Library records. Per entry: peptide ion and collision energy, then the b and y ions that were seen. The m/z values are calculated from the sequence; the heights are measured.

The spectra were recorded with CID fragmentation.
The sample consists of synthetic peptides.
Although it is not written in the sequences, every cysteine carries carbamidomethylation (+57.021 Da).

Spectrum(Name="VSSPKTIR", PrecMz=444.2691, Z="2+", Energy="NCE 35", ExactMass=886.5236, ions=[(175.119,4,"y1"),(187.108,5,"b2"),(250.147,2,"b5 2+"),(259.176,5,"y4 2+"),(288.203,2,"y2"),(307.703,49,"y5 2+"),(351.219,100,"y6 2+"),(371.193,4,"b4"),(389.251,12,"y3"),(394.735,51,"y7 2+"),(517.346,6,"y4"),(614.398,59,"y5"),(701.430,20,"y6"),(713.419,3,"b7"),(788.462,7,"y7")])

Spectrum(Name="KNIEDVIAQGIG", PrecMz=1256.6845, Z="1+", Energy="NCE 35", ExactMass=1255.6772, ions=[(485.272,12,"b4"),(600.299,40,"b5"),(657.393,12,"y7"),(699.367,48,"b6"),(812.451,100,"b7"),(883.488,68,"b8"),(901.463,16,"y9"),(1011.547,92,"b9"),(1014.547,8,"y10"),(1068.568,36,"b10"),(1181.652,68,"b11")])

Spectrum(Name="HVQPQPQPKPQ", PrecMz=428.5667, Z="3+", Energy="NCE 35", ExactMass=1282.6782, ions=[(231.627,2,"b4 2+"),(235.142,2,"y4 2+"),(244.129,3,"y2"),(295.656,54,"b5 2+"),(344.182,2,"b6 2+"),(347.698,100,"y6 2+"),(365.193,19,"b3"),(408.212,34,"b7 2+"),(411.727,1,"y7 2+"),(460.253,3,"y8 2+"),(462.246,1,"b4"),(469.277,48,"y4"),(569.312,1,"b10 2+"),(590.305,71,"b5"),(694.388,50,"y6")])

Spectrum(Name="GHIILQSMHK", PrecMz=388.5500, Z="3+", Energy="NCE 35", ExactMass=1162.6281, ions=[(142.589,9,"y2 2+"),(147.113,16,"y1"),(154.589,5,"b3 2+"),(195.088,32,"b2"),(208.110,2,"y3 2+"),(211.132,7,"b4 2+"),(251.626,14,"y4 2+"),(267.674,12,"b5 2+"),(284.172,7,"y2"),(308.172,21,"b3"),(315.655,11,"y5 2+"),(331.703,12,"b6 2+"),(372.197,25,"y6 2+"),(375.219,11,"b7 2+"),(415.212,14,"y3"),(421.256,36,"b4"),(428.739,18,"y7 2+"),(440.739,2,"b8 2+"),(485.281,100,"y8 2+"),(502.244,59,"y4"),(509.269,27,"b9 2+"),(534.340,36,"b5"),(553.811,5,"y9 2+"),(630.303,12,"y5"),(662.398,23,"b6"),(743.387,9,"y6")])

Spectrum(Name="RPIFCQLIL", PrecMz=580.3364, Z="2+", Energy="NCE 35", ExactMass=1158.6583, ions=[(245.186,3,"y2"),(367.245,1,"b3"),(458.247,32,"b7 2+"),(514.314,2,"b4"),(514.789,100,"b8 2+"),(802.403,2,"b6"),(915.487,15,"b7"),(1028.571,3,"b8")])

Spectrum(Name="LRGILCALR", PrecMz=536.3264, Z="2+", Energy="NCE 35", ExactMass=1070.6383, ions=[(175.119,19,"y1"),(270.192,18,"b2"),(288.203,4,"y2"),(316.681,1,"y5 2+"),(327.214,3,"b3"),(357.210,3,"b6 2+"),(359.240,6,"y3"),(392.729,4,"b7 2+"),(440.298,5,"b4"),(449.271,1,"b8 2+"),(479.784,17,"y8 2+"),(519.271,75,"y4"),(553.382,7,"b5"),(632.355,28,"y5"),(713.413,11,"b6"),(745.439,11,"y6"),(784.450,37,"b7"),(802.460,100,"y7"),(897.534,51,"b8")])

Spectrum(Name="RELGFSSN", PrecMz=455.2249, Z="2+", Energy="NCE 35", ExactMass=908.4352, ions=[(133.061,16,"y1"),(220.093,27,"y2"),(286.151,9,"b2"),(307.125,65,"y3"),(345.682,2,"b6 2+"),(389.198,7,"b7 2+"),(399.235,15,"b3"),(511.215,10,"y5"),(603.325,100,"b5"),(624.299,9,"y6"),(690.357,45,"b6"),(777.389,75,"b7")])

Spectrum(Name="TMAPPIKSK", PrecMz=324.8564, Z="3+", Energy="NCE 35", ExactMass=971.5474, ions=[(233.095,12,"b2"),(234.145,2,"y2"),(286.692,2,"y5 2+"),(335.218,13,"y6 2+"),(362.240,3,"y3"),(370.737,100,"y7 2+"),(436.257,9,"y8 2+"),(572.377,12,"y5")])

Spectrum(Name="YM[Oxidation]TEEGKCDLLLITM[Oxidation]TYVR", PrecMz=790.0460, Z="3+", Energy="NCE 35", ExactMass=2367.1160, ions=[(274.187,10,"y2"),(311.106,2,"b2"),(343.171,1,"y5 2+"),(393.694,3,"y6 2+"),(412.154,3,"b3"),(437.251,12,"y3"),(450.236,3,"y7 2+"),(506.778,9,"y8 2+"),(538.298,22,"y4"),(541.196,4,"b4"),(563.320,4,"y9 2+"),(565.710,2,"b9 2+"),(619.862,3,"y10 2+"),(622.252,10,"b10 2+"),(670.239,16,"b5"),(677.376,8,"y11 2+"),(678.794,58,"b11 2+"),(685.334,42,"y5"),(727.260,6,"b6"),(735.336,100,"b12 2+"),(757.391,7,"y12 2+"),(821.439,1,"y13 2+"),(842.402,38,"b14 2+"),(849.950,3,"y14 2+"),(855.355,7,"b7"),(899.466,59,"y7"),(914.471,3,"y15 2+"),(915.920,9,"b15 2+"),(966.444,24,"b16 2+"),(978.992,2,"y16 2+"),(1012.550,27,"y8"),(1029.516,11,"y17 2+"),(1047.975,33,"b17 2+"),(1097.509,60,"b18 2+"),(1103.034,2,"y18 2+"),(1125.634,6,"y9"),(1130.413,2,"b9"),(1243.497,6,"b10"),(1356.581,11,"b11"),(1469.665,6,"b12"),(1582.749,3,"b13")])

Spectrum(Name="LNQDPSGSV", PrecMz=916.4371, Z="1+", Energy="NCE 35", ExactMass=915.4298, ions=[(446.225,90,"y5"),(471.220,10,"b4"),(561.251,26,"y6"),(568.273,2,"b5"),(655.305,14,"b6"),(689.310,24,"y7"),(712.326,30,"b7"),(799.358,100,"b8"),(803.353,4,"y8")])